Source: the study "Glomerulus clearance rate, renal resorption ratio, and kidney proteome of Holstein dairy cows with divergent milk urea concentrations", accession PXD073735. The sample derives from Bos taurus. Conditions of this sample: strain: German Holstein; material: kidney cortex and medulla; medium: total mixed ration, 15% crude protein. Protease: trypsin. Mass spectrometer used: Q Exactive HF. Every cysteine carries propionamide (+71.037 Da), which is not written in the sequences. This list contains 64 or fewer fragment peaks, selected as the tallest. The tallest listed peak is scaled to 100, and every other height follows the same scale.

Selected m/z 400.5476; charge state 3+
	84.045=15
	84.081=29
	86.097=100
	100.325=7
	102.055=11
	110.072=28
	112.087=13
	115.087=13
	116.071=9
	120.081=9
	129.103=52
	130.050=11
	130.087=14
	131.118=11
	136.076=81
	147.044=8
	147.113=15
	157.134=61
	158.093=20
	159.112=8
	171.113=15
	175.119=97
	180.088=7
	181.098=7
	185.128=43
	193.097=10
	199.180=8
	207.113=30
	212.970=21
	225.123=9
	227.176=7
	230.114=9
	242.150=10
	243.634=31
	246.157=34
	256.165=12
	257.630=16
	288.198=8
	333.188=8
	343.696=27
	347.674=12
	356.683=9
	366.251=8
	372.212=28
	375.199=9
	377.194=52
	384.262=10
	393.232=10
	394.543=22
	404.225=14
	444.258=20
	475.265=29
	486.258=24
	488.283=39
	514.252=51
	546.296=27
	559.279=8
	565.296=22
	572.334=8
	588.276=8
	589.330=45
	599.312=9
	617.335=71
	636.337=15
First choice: GYRHPTLEAR - confident, 99%
Chemical formula: C52H82N18O15
Mass error: +0.2 ppm
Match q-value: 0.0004
From protein: non-specific serine/threonine protein kinase (TP53RK, A0AAA9TU86)
Position in protein: 66-75
Protein's organism: Bos taurus
Peak annotations: 175.12: y1, 246.16: y2, 375.20: y3, 488.28: y4, 589.33: y5, 343.70: y6^2, 377.19: b3, 514.25: b4, 257.63: b4^2, 356.68: b6^2, 158.09: y1-NH3, 347.67: b6-H2O^2, 193.10: a2, 486.26: a4, 394.54: precursor-H2O^3, 84.05: immonium E-H2O, 86.10: immonium L/I, 102.06: immonium E, 110.07: immonium H, 112.09: immonium R-NH3, 136.08: immonium Y